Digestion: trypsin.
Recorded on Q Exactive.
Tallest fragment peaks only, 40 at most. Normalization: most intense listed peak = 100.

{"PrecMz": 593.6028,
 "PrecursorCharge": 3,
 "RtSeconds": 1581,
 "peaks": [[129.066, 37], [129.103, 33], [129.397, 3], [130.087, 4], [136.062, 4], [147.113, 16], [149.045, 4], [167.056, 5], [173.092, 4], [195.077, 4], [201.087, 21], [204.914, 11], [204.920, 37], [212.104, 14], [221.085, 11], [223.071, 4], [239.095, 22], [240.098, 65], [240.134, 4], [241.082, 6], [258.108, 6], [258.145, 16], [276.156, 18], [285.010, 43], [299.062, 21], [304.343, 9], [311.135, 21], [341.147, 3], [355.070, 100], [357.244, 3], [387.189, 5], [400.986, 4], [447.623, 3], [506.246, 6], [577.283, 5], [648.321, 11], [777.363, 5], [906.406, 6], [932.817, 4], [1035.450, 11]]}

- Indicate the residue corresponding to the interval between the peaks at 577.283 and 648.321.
  Difference 71.038, in line with alanine (A) (residue mass 71.037).

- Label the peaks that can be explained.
  y1-H2O	129.10
y1-NH3	130.09
y1	147.11
b2-H2O	240.10
b2-NH3	241.08
b2	258.11
y2-H2O	258.15
y2	276.16
b3-H2O	311.14
y3-H2O	387.19
y4	506.25
y5	577.28
y6	648.32
y7	777.36
y8	906.41
y9	1035.45

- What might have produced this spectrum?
  EQAEGTKEEEAATEEK
Estimated confidence: very strong

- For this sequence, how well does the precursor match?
  Error in ppm: +0.7 (calculated m/z 593.6024).

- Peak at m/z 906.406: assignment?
  Ion y8 is the peak at m/z 906.406: the last 8 residues (EEAATEEK), charge 1+.

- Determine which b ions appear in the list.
  b2.

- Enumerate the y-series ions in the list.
  y1, y2, y4, y5, y6, y7, y8 and y9.